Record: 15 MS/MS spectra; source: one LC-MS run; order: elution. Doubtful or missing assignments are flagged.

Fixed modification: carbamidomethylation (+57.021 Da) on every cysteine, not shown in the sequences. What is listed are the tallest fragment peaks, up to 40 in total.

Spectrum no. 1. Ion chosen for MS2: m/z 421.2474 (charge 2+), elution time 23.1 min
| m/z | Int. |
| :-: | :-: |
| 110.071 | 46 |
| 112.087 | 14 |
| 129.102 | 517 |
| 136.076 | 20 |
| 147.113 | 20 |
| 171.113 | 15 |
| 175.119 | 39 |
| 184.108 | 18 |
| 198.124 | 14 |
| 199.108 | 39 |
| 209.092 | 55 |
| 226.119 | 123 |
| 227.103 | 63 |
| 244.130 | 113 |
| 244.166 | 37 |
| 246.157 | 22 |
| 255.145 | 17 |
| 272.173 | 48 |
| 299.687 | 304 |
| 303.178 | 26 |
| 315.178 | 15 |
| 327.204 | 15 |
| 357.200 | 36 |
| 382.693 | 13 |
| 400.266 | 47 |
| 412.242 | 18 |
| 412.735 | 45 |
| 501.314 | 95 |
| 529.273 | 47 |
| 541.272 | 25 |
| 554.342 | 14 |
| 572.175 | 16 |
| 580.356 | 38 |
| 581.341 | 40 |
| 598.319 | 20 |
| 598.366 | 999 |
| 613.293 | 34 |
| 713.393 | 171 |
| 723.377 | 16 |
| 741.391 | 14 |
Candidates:
#1 KDPTKPR, probability 0.99
Theoretical neutral mass: 840.4818 Da | Explained intensity: 70% | Cleavages seen: 6 of 6 | Residues the ladder does not order: none
Assignments:
mz,ion
112.087,immonium R-NH3
171.113,PT-CO internal
175.119,y1
199.108,PT internal
226.119,b2-H2O
227.103,b2-NH3
244.130,b2
255.145,y2-NH3
272.173,y2
299.687,y5++
327.204,PTK internal
357.200,y6++
400.266,y3
412.242,p-H2O++
412.735,p-NH3++
501.314,y4
580.356,y5-H2O
581.341,y5-NH3
598.366,y5
713.393,y6

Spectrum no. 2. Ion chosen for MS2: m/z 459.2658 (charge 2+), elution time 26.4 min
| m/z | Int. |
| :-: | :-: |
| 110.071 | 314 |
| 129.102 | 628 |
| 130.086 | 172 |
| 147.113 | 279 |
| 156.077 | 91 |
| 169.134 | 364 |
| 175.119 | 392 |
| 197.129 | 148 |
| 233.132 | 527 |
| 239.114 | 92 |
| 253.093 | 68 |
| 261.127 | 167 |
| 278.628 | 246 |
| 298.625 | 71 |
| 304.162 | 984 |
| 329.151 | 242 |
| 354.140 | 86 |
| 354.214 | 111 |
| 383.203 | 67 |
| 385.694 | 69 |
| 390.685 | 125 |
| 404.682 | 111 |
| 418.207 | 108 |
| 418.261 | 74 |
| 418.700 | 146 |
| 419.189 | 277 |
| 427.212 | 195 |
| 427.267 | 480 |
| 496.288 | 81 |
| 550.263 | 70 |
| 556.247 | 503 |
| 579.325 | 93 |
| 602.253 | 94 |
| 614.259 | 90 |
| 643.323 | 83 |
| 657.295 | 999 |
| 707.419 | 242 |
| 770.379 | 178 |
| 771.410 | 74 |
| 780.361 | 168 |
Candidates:
#1 RPEIM[Oxidation]KK, probability 0.90
Theoretical neutral mass: 916.5164 Da | Explained intensity: 23% | Cleavages seen: 4 of 6 | Residues the ladder does not order: R1-E3
Assignments:
mz,ion
129.102,y1-H2O
130.086,y1-NH3
147.113,y1
383.203,b3
427.267,p-CH4SO++
496.288,b4
579.325,b5-CH4SO
643.323,b5
707.419,b6-CH4SO
Probable co-eluting peptide: M[Oxidation]LTHDER (2+), giving y1 175.119, b2 261.127, y2 304.162, y3 419.189, y4 556.247, b5 614.259, y5 657.295, y6 770.379

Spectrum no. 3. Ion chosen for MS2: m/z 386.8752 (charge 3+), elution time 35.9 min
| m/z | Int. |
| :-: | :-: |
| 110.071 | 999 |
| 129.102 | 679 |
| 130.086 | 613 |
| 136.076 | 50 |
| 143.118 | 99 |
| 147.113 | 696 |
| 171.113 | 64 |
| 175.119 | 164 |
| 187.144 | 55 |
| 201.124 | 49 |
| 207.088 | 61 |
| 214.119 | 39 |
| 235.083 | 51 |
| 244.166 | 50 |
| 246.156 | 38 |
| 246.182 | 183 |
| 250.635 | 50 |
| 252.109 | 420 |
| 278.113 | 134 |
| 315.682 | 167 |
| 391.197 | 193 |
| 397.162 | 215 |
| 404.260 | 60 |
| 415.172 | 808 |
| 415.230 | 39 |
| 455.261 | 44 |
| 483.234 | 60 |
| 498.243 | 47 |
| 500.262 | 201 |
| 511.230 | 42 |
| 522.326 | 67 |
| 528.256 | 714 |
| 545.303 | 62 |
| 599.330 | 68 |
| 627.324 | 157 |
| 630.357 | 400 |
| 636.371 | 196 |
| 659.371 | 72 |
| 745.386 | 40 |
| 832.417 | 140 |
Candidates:
#1 IGGVSDPETKR, probability 0.90
Theoretical neutral mass: 1157.6041 Da | Explained intensity: 14% | Cleavages seen: 6 of 10 | Residues the ladder does not order: I1-G2, G3-V4, P7-E8, T9-K10
Assignments:
mz,ion
143.118,a2
171.113,b2
175.119,y1
315.682,y5++
404.260,y3
630.357,y5
745.386,y6
832.417,y7

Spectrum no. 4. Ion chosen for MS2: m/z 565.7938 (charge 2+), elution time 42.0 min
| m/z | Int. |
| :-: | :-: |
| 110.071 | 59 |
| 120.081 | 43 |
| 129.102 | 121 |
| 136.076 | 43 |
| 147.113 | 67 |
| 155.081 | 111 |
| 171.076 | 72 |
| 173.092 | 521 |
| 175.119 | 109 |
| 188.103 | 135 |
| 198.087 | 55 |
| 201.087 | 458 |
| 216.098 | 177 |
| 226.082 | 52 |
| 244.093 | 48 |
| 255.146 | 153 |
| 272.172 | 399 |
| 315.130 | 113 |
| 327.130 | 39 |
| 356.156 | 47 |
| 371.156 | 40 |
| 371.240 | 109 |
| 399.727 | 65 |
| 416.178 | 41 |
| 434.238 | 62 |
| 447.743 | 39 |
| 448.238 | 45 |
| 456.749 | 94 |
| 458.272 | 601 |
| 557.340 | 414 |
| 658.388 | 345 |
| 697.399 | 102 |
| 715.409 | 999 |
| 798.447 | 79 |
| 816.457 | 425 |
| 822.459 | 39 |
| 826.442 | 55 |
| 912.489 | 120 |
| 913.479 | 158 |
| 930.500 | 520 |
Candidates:
#1 AENTGTVSVPR, probability 0.99
Theoretical neutral mass: 1129.5728 Da | Explained intensity: 88% | Cleavages seen: 9 of 10 | Residues the ladder does not order: A1-E2
Assignments:
mz,ion
173.092,a2
175.119,y1
188.103,NT-CO internal
198.087,NT-H2O internal
201.087,b2
216.098,NT internal
226.082,EN-H2O internal
244.093,EN internal
255.146,y2-NH3
272.172,y2
315.130,b3
371.240,y3
399.727,y8-H2O++
416.178,b4
456.749,y9-H2O++
458.272,y4
557.340,y5
658.388,y6
697.399,y7-H2O
715.409,y7
798.447,y8-H2O
816.457,y8
912.489,y9-H2O
913.479,y9-NH3
930.500,y9

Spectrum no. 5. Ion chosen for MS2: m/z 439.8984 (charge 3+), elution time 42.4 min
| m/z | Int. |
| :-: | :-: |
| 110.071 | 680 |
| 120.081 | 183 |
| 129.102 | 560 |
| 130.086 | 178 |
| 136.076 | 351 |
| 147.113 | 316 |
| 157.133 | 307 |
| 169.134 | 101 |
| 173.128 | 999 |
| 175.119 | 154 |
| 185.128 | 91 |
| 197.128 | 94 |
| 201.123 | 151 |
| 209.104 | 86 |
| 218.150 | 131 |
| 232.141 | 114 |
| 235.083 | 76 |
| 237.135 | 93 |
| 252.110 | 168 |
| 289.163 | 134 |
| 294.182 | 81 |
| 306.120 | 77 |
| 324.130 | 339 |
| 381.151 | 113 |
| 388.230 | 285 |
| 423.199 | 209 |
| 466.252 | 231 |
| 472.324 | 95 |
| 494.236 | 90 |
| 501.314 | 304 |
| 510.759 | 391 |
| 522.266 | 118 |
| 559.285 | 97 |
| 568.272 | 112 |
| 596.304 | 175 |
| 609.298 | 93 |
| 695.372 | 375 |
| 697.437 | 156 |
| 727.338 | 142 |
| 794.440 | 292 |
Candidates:
#1 TVDAHVVSYQAK, probability 0.99
Theoretical neutral mass: 1316.6725 Da | Explained intensity: 60% | Cleavages seen: 7 of 11 | Residues the ladder does not order: T1-V2, D3-A4, S8-Q10
Assignments:
mz,ion
110.071,immonium H
129.102,y1-H2O
130.086,y1-NH3
136.076,immonium Y
147.113,y1
173.128,a2
201.123,b2
209.104,AH internal
218.150,y2
237.135,HV internal
324.130,DAH internal
423.199,VDAH internal
466.252,y8++
559.285,y10++
596.304,y5
695.372,y6
794.440,y7

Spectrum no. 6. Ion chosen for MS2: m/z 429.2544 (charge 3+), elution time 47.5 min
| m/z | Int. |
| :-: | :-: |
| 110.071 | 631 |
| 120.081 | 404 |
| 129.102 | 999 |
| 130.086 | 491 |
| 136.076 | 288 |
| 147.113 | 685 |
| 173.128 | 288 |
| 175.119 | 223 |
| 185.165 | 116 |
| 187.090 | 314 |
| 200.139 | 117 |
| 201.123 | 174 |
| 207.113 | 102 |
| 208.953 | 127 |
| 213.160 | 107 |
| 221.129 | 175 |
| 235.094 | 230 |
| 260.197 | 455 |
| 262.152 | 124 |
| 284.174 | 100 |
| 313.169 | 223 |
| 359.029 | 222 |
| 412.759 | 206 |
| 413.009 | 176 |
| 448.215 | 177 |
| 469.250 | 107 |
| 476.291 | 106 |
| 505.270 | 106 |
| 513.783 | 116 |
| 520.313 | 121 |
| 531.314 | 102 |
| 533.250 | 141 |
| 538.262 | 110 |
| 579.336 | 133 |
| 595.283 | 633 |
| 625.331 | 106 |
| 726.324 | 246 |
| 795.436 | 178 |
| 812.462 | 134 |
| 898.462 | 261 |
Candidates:
#1 KIREDLGVDLK, probability 0.99
Theoretical neutral mass: 1284.7402 Da | Explained intensity: 38% | Cleavages seen: 5 of 10 | Residues the ladder does not order: I2-L6, V8-D9
Assignments:
mz,ion
129.102,y1-H2O
130.086,y1-NH3
147.113,y1
260.197,y2
313.169,b5-NH3++
505.270,b9-NH3++
513.783,b9++
531.314,y5
579.336,y10++
625.331,b5-NH3
795.436,b7-NH3
812.462,b7

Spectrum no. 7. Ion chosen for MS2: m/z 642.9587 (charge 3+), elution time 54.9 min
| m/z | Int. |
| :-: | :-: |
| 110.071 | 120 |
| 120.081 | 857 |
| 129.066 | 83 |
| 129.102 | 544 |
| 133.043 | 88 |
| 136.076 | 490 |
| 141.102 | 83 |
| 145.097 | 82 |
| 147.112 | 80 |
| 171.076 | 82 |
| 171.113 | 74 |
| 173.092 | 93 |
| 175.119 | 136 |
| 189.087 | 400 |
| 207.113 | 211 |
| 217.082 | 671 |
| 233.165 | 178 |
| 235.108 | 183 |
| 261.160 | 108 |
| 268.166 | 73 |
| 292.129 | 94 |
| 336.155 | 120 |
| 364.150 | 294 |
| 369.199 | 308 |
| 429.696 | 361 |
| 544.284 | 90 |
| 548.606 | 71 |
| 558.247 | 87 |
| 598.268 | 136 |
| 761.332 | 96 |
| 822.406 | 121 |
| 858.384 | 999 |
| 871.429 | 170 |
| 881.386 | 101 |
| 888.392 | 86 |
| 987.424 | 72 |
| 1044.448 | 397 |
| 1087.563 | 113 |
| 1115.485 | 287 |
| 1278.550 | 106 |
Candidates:
#1 SEFLTAYAGEPYNDHGR, probability 0.99
Theoretical neutral mass: 1925.8544 Da | Explained intensity: 80% | Cleavages seen: 11 of 16 | Residues the ladder does not order: S1-E2, L4-A6, N13-D14, H15-G16
Assignments:
mz,ion
110.071,immonium H
120.081,immonium F
129.066,AG internal
136.076,immonium Y
145.097,TA-CO internal
173.092,TA internal
175.119,y1
189.087,a2
207.113,AY-CO internal
217.082,b2
233.165,FL-CO internal
235.108,AY internal
261.160,FL internal
292.129,YAG internal
336.155,a3
364.150,b3
369.199,y3
429.696,y7++
558.247,y10++
598.268,y5
761.332,y6
858.384,y7
987.424,y8
1044.448,y9
1115.485,y10
1278.550,y11

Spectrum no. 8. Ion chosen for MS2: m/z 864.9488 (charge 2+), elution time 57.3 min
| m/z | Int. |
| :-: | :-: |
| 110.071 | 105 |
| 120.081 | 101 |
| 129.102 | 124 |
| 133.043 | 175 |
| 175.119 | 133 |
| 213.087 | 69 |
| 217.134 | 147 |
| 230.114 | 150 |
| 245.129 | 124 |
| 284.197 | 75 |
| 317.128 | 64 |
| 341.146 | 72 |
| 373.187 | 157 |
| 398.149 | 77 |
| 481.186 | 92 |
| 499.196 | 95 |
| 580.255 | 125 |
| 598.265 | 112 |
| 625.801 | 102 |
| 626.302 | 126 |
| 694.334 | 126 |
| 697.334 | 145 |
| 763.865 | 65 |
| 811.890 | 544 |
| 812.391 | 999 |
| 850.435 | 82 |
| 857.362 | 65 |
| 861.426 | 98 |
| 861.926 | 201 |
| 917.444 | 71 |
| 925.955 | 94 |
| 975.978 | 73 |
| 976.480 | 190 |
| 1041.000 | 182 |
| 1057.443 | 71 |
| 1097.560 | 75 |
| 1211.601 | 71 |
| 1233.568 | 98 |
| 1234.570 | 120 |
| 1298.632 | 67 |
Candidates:
#1 GIIFSGGPASVNQEGAPK, probability 0.60
Assignments:
mz,ion
120.081,immonium F
129.102,y1-H2O
284.197,b3
1097.560,y11
1211.601,y13
1298.632,y14
Probable co-eluting peptide: EMHTVVCAECGVETQVPFQPTSDRPVYCR (4+), giving y1 175.119, b3 398.149, b4 499.196, b5 598.265, y5 694.334, b6 697.334, y6 850.435, b7 857.362, b9 1057.443

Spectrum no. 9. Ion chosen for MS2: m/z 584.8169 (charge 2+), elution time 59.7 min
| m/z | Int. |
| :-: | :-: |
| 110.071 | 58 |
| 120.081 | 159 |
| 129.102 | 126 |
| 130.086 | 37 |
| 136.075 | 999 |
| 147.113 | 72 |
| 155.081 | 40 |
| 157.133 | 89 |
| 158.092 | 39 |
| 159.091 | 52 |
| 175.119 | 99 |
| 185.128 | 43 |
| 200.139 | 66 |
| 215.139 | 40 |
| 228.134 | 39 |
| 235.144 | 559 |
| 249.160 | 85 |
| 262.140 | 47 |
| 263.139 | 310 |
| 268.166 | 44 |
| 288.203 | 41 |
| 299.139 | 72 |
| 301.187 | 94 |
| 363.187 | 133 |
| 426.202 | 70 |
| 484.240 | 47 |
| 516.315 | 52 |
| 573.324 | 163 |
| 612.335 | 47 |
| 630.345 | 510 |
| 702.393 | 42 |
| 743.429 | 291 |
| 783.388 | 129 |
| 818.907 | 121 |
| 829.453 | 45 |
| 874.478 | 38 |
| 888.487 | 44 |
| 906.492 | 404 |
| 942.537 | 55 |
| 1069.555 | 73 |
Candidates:
#1 VYYLGPLTDK, probability 0.99
Theoretical neutral mass: 1167.6176 Da | Explained intensity: 73% | Cleavages seen: 8 of 9 | Residues the ladder does not order: P6-L7
Assignments:
mz,ion
129.102,y1-H2O
130.086,y1-NH3
136.075,immonium Y
147.113,y1
155.081,GP internal
215.139,LT internal
235.144,a2
262.140,y2
263.139,b2
268.166,LGP internal
363.187,y3
426.202,b3
573.324,y5
612.335,y6-H2O
630.345,y6
743.429,y7
888.487,y8-H2O
906.492,y8
1069.555,y9

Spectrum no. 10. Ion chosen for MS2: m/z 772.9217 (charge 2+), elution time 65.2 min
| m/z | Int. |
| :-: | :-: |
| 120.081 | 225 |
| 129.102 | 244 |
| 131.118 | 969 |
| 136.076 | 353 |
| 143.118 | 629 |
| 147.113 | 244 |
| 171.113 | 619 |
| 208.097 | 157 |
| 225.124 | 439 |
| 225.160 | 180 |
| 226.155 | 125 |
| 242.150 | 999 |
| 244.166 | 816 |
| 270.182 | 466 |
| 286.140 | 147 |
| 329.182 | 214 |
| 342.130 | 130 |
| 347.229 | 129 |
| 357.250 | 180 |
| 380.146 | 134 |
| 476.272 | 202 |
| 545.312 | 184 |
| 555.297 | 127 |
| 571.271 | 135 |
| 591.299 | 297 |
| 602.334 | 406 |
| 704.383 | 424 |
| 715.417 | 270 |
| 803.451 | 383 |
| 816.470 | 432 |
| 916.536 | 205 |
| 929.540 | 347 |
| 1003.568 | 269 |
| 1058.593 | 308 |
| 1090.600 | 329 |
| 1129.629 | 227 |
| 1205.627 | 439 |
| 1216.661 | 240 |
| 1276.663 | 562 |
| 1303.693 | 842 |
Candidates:
#1 LQSSAELTLGGMLPK, probability 0.99
Theoretical neutral mass: 1543.8280 Da | Explained intensity: 44% | Cleavages seen: 11 of 14 | Residues the ladder does not order: L1-Q2, E6-L7, G11-M12
Assignments:
mz,ion
129.102,y1-H2O
147.113,y1
225.124,b2-NH3
226.155,y2-H2O
242.150,b2
244.166,y2
329.182,b3
357.250,y3
545.312,y5
602.334,y6
715.417,y7
816.470,y8
1058.593,y10
1129.629,y11
1216.661,y12
1303.693,y13
Probable co-eluting peptide: GLVADSSLVIDESLK (2+), giving b2 171.113, b3 270.182, y3 347.229, y4 476.272, y5 591.299, y6 704.383, y7 803.451, y8 916.536, y9 1003.568, y10 1090.600, y11 1205.627, y12 1276.663

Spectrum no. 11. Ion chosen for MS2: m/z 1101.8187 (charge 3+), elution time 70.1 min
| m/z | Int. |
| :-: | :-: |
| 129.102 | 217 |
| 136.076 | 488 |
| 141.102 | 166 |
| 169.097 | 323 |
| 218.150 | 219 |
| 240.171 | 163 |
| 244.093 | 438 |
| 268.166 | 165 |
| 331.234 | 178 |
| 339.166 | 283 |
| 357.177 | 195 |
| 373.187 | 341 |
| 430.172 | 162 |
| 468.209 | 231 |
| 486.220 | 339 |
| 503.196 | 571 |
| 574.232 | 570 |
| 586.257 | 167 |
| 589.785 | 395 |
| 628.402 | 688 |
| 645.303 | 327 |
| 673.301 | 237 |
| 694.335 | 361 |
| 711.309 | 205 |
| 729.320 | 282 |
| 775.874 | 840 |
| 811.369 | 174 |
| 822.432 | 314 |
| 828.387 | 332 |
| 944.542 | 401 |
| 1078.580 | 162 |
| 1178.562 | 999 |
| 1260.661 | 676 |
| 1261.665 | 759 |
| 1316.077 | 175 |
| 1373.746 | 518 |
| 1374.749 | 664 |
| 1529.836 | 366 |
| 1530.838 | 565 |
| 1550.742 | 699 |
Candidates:
#1 [Gln->pyro-Glu]-QMYPAVCASCGVDTMVPFQPSGDKPVYCR, probability 0.90
Theoretical neutral mass: 3302.4327 Da | Explained intensity: 42% | Cleavages seen: 7 of 28 | Residues the ladder does not order: Q1-P4, C7-V16, P17-Q19, P20-D23, P25-R29
Assignments:
mz,ion
136.076,immonium Y
268.166,PAV internal
373.187,PFQ internal
503.196,b4
574.232,b5
589.785,y10++
645.303,y11-NH3++
673.301,b6
694.335,y5
775.874,y13++
822.432,y6
1178.562,y10
1316.077,y23++
1550.742,y13

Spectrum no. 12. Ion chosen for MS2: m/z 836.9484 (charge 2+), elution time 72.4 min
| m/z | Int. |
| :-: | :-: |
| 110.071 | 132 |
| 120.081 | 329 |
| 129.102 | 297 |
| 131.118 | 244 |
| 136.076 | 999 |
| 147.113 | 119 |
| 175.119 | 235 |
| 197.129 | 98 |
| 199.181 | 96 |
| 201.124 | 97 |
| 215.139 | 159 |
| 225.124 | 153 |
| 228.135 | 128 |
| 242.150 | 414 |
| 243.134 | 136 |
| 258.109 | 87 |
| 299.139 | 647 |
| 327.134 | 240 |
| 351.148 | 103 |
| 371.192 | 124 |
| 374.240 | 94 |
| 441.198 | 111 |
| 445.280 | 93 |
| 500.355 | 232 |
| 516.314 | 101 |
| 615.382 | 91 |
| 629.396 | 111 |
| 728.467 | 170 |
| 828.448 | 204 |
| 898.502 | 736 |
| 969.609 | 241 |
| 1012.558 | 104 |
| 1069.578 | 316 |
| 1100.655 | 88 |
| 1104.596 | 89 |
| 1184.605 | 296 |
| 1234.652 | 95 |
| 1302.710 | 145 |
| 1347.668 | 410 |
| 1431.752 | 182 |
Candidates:
#1 LQESDMAGIVLAAAGVK, probability 0.99
Theoretical neutral mass: 1671.8866 Da | Explained intensity: 29% | Cleavages seen: 10 of 16 | Residues the ladder does not order: L1-Q2, S4-D5, A7-I9, A14-V16
Assignments:
mz,ion
129.102,y1-H2O
147.113,y1
225.124,b2-NH3
228.135,AGV internal
242.150,b2
371.192,b3
374.240,y4
441.198,b4-NH3
445.280,y5
516.314,y6
629.396,y7
728.467,y8
969.609,y11
1100.655,y12
1302.710,y14
1431.752,y15

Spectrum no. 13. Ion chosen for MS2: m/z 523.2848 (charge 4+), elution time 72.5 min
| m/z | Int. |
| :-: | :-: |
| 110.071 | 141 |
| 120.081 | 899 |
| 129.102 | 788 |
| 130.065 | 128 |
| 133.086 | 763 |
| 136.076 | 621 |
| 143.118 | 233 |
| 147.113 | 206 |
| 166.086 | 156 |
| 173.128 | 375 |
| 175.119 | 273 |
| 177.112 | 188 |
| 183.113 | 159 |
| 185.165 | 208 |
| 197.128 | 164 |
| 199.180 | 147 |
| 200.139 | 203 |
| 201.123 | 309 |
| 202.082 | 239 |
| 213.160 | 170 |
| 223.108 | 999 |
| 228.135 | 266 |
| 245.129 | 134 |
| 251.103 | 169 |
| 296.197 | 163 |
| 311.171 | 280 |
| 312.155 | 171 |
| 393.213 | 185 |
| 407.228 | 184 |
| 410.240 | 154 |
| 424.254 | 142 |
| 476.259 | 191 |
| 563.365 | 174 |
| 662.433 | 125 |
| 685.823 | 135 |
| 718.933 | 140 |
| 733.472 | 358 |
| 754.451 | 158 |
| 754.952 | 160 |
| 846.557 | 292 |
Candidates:
#1 SYSNMAEVAYKIAVFLRK, probability 0.90
Theoretical neutral mass: 2089.1030 Da | Explained intensity: 48% | Cleavages seen: 8 of 17 | Residues the ladder does not order: S1-Y2, S3-M5, E7-K11, F15-R17
Assignments:
mz,ion
120.081,immonium F
129.102,y1-H2O
136.076,immonium Y
147.113,y1
200.139,y3-NH3++
223.108,a2
251.103,b2
563.365,y4
662.433,y5
718.933,y12++
733.472,y6
754.451,y13++
754.952,y13++ isotope
846.557,y7

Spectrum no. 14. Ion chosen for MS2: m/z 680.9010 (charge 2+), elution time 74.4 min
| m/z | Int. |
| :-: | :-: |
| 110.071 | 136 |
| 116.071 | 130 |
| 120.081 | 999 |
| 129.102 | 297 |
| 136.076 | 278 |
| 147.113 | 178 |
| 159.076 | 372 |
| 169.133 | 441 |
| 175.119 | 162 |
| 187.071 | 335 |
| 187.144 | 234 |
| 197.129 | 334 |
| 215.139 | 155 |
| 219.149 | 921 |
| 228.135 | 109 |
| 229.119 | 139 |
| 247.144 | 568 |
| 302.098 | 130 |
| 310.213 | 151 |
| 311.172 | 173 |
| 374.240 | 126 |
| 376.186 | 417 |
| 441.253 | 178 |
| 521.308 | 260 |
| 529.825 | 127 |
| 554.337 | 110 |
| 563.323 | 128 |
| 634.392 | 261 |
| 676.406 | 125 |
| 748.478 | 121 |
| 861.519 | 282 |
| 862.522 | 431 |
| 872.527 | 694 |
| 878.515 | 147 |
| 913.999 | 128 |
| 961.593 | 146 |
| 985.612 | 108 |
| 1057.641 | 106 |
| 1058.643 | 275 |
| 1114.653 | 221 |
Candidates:
#1 FVELPVIMLTAK, probability 0.99
Theoretical neutral mass: 1359.7836 Da | Explained intensity: 60% | Cleavages seen: 6 of 11 | Residues the ladder does not order: F1-V2, P5-V6, M8-A11
Assignments:
mz,ion
120.081,immonium F
129.102,y1-H2O
147.113,y1
169.133,PV-CO internal
187.144,LT-CO internal
197.129,PV internal
215.139,LT internal
219.149,a2
229.119,VE internal
247.144,b2
310.213,LPV internal
376.186,b3
441.253,PVIM internal
554.337,PVIML internal
563.323,y5
676.406,y6
872.527,y8
985.612,y9
1114.653,y10

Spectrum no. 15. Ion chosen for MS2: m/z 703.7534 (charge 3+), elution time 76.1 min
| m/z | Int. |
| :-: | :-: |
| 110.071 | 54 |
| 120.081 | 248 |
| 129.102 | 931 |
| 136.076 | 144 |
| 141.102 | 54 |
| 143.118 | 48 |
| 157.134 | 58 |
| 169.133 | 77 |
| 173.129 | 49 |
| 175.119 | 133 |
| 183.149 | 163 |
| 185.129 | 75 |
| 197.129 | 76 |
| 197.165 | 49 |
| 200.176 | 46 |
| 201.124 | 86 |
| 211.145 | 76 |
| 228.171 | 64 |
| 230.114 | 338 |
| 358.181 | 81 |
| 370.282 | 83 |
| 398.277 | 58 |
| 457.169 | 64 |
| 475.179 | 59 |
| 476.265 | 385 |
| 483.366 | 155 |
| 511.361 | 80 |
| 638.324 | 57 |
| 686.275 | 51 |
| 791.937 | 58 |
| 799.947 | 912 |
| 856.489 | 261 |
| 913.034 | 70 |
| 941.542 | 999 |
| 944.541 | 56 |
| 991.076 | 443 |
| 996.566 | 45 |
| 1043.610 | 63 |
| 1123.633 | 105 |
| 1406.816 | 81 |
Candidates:
#1 KVGLIPILRAGLGMVDGMLR, probability 0.90
Theoretical neutral mass: 2108.2326 Da | Explained intensity: 54% | Cleavages seen: 7 of 19 | Residues the ladder does not order: P6-D16, G17-L19
Assignments:
mz,ion
175.119,y1
200.176,a2
211.145,b2-NH3
228.171,b2
370.282,a4
398.277,b4
476.265,y4
483.366,a5
511.361,b5
799.947,y15++
856.489,y16++
913.034,y17++
941.542,y18++
991.076,y19++

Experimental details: Enzymatic digestion was performed using trypsin. Instrument: Orbitrap Exploris 480 (fragmentation by HCD).